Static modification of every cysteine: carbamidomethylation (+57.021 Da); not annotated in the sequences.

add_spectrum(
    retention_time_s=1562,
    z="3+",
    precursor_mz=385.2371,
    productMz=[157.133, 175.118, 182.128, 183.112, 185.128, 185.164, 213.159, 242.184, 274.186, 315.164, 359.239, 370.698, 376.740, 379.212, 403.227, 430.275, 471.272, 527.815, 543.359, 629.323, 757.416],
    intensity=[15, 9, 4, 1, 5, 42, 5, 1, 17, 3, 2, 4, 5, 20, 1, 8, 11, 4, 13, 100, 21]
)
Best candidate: VIAIKPEEVR (0.99)
Modifications: none
Molecular formula: C52H92N14O15
Theoretical neutral mass: 1152.6867 Da
Bonds covered: 7 of 9
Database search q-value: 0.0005
Labelled peaks:
157.133 int IA-CO
175.118 y1
185.128 int IA
185.164 a2
213.159 b2
242.184 int IK
274.186 y2
315.164 y5^2
370.698 y6-NH3^2
379.212 y6^2
403.227 y3
471.272 y8^2
527.815 y9^2
629.323 y5
757.416 y6

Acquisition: Digestion was done with trypsin. Recorded on Q Exactive HF.